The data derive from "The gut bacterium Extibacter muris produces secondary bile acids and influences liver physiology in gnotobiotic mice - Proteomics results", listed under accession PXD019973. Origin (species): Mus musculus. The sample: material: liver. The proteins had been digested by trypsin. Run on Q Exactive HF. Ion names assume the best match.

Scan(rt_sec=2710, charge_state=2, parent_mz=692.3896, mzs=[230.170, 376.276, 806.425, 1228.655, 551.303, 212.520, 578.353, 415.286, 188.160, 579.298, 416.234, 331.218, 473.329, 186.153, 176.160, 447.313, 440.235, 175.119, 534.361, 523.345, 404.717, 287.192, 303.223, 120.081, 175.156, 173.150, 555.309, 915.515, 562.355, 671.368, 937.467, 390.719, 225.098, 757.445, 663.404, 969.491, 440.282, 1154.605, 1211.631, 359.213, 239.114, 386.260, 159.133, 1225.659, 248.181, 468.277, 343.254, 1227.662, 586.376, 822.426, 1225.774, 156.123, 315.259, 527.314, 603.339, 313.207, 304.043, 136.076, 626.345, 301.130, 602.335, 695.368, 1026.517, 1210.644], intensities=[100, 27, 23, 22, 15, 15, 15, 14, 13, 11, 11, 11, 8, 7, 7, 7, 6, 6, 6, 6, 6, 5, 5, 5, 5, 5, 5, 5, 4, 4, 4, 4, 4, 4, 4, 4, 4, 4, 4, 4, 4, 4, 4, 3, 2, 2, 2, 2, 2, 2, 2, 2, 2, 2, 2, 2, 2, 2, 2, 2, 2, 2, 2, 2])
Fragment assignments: 230.170 is tag ion; 376.276 is y1; 806.425 is b5; 578.353 is y3; 415.286 is b2; 447.313 is y2; 534.361 is a3; 120.081 is F immonium; 562.355 is b3; 937.467 is b6; 969.491 is y6; 822.426 is y5
ID: GK(tmt)FEDMAK(tmt) (prob. 0.95)
Elemental formula: C56[13C]8H104N12[15N]2O17S | Backbone bonds with an ion: 5 of 7 | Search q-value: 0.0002 | Neutral mass: 1382.765 Da